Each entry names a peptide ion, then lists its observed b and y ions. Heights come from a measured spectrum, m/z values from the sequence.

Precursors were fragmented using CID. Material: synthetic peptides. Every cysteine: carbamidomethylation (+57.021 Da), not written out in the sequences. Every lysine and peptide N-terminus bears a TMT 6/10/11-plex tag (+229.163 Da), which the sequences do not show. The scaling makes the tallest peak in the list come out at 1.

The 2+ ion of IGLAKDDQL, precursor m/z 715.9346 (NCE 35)
343.25:0.05 b1; 400.28:0.03 b2
471.33:0.06 b5++; 513.36:0.03 b3
528.84:0.38 b6++; 544.81:0.03 y8++
584.40:0.03 b4; 586.36:1.00 b7++
650.39:0.40 b8++; 847.47:0.02 y5
918.51:0.03 y6; 1031.59:0.01 y7
1088.61:0.09 y8; 1171.71:0.01 b7

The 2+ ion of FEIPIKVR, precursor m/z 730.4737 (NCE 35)
274.19:0.02 y2; 377.24:0.18 b1
421.29:0.04 y5++; 477.84:0.26 y6++
506.28:0.90 b2; 542.36:0.02 y7++
593.88:0.11 b6++; 619.37:0.46 b3
631.45:0.05 y3; 643.42:0.22 b7++
716.42:0.03 b4; 744.53:0.02 y4
829.50:0.04 b5; 841.58:1.00 y5
954.67:0.48 y6; 1083.71:0.30 y7
1186.76:0.06 b6; 1285.83:0.17 b7

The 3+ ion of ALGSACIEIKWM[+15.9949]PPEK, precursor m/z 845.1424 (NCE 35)
376.28:0.14 y1; 602.37:0.07 y3
699.42:1.00 y4; 751.94:0.57 y8++
789.41:0.07 b6; 816.47:0.07 y9++
918.00:1.00 b12++; 1031.54:0.14 b8
1032.54:0.14 y6; 1060.57:0.07 y14++
1079.58:0.14 b15++; 1144.62:0.07 b9

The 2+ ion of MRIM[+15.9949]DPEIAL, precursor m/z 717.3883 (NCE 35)
446.73:0.97 b5++; 542.32:0.66 y5
559.78:0.59 b7++; 616.32:0.79 b8++
651.84:0.76 b9++; 892.46:1.00 b5
1118.55:0.07 b7; 1231.64:0.03 b8